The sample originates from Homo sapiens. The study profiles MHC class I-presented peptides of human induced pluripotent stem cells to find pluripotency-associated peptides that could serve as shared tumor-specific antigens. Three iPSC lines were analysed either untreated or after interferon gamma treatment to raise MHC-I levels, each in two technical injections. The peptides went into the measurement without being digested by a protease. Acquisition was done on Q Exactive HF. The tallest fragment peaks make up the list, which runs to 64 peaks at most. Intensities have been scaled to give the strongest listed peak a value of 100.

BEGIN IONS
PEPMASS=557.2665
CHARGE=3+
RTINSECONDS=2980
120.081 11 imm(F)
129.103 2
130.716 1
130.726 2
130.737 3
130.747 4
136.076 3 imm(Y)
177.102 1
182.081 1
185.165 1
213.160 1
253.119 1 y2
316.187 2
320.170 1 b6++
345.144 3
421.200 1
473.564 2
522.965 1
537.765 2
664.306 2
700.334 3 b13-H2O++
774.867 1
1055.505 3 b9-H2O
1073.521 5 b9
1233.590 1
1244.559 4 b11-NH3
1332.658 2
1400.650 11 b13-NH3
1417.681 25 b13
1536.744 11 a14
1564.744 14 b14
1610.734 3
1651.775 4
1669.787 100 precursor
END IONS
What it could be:
#1 RGRPGDRYDGMVGFS, 90%
Calculated monoisotopic mass: 1668.7791 Da | Share of listed intensity explained: 82% | Bonds covered: 4 of 14 | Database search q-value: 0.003 | Source protein: Heterogeneous nuclear ribonucleoprotein K (HNRNPK, P61978) | Precursor neutral mass: 1668.778 Da | Order not fixed by the main ion series: R1-D6, R7-D9, G10-G13